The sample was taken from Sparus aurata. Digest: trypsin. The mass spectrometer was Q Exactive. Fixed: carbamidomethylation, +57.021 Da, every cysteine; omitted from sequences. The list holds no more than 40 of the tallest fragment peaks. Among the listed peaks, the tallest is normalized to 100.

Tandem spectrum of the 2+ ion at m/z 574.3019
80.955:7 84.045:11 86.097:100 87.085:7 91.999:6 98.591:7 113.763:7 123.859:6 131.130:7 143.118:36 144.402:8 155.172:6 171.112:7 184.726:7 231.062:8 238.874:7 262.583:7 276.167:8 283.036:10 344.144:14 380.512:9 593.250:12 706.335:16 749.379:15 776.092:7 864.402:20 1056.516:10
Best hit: GIIDSTVGETR, probability 90%
Elemental formula: C47H82N14O19
Backbone bonds with an ion: 4 of 10
Protein: Calcium-transporting ATPase (LOC115583443, A0A671Y163)
Organism: Sparus aurata
Order taken from the database: G1-I2, S5-E9, T10-R11
Peak labels: y2 at 276.167, y7 at 749.379, y8 at 864.402, b2 at 171.112, a2 at 143.118, imm E-18 at 84.045, imm L/I at 86.097